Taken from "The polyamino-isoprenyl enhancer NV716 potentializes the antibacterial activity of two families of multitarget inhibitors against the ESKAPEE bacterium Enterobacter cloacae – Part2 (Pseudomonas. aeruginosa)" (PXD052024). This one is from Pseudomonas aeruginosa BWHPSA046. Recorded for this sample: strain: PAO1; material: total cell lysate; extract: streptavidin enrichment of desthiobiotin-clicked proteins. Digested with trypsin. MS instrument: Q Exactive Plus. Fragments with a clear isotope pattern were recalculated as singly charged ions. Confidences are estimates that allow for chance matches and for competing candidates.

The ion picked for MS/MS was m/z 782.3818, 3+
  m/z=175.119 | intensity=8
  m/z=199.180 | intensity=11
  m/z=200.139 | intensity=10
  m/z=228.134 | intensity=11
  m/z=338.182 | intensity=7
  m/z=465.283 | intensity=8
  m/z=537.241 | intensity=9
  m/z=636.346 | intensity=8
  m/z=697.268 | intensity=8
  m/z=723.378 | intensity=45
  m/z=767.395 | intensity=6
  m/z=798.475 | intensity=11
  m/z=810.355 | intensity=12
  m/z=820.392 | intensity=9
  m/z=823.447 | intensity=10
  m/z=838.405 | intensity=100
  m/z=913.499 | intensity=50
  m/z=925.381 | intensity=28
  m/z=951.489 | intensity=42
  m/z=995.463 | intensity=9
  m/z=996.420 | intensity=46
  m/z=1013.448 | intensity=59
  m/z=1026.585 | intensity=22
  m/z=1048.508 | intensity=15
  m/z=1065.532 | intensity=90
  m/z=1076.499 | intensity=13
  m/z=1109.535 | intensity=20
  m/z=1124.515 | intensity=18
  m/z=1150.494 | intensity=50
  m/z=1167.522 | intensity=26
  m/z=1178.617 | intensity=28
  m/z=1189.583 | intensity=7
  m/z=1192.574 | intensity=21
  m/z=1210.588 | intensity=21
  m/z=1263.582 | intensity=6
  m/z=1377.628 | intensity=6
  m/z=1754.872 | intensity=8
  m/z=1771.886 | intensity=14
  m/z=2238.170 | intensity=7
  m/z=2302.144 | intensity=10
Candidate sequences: {"DGNLHC(cam)LDAK(carb)INIDSNALYR": "fairly confident"}
Modifications: carbamidomethylation on C6 and carbamylation on K10
Calculated monoisotopic mass: 2344.1230 Da
Precursor mass error: +0.2 ppm
Share of listed intensity explained: 63%
Backbone bonds with an ion: 13 of 19
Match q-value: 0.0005
Protein: Succinate--CoA ligase [ADP-forming] subunit beta (sucC, P53593)
Neutral mass: 2344.124 Da
Residues the ladder does not order: D1-H5, N16-L18
Assignments: 838.405 is y7, 1065.532 is y9, 1150.494 is b10-NH3, 996.420 is b9, 723.378 is y6, 951.489 is y8, 925.381 is b8, 1178.617 is y10, 1167.522 is b10, 1048.508 is y9-NH3, 810.355 is b7, 228.134 is int(NL), 200.139 is int(NL-CO), 537.241 is b5, 820.392 is y7-H2O, 697.268 is b6, 636.346 is y5, 175.119 is y1, 338.182 is y2, 1263.582 is b11-NH3, 1377.628 is b12-NH3